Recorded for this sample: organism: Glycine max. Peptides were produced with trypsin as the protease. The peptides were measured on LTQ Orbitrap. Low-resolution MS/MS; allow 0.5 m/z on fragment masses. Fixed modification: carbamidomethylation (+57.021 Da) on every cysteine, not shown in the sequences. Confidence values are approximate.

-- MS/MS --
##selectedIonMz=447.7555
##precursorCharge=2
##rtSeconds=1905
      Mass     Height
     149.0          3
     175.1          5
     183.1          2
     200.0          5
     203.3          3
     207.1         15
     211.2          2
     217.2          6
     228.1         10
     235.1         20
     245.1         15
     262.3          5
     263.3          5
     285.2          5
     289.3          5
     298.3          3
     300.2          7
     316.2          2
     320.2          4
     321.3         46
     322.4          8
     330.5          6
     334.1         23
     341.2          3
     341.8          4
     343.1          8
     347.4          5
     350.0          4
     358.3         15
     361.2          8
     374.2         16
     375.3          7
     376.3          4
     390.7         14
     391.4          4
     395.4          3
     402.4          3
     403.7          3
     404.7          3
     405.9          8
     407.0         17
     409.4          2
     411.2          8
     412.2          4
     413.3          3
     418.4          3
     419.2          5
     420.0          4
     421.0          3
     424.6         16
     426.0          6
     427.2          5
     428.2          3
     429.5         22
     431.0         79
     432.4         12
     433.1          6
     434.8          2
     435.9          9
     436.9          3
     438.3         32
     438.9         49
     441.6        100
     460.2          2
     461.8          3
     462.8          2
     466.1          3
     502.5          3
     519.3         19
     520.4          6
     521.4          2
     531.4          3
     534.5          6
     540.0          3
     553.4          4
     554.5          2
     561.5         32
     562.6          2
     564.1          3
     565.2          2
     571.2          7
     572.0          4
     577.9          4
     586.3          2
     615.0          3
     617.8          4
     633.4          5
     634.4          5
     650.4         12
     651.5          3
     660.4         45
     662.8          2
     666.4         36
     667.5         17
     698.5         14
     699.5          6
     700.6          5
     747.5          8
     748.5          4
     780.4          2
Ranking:
* SFVLSVSR | 95%
Elemental formula: C40H67N11O12 | Mass error: -0.7 ppm | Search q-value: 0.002 | Observed mass: 893.496 Da | Order taken from the database: S1-F2, L4-S5
Labelled peaks:
ion	m/z
y1	175.1
y3	361.2
y5	561.5
y6	660.4
b2	235.1
b3	334.1
b5	534.5
b6	633.4
y2-NH3	245.1
b2-H2O	217.2
b3-H2O	316.2
a2	207.1
parent-H2O^2+	438.9
y5 iso1	562.6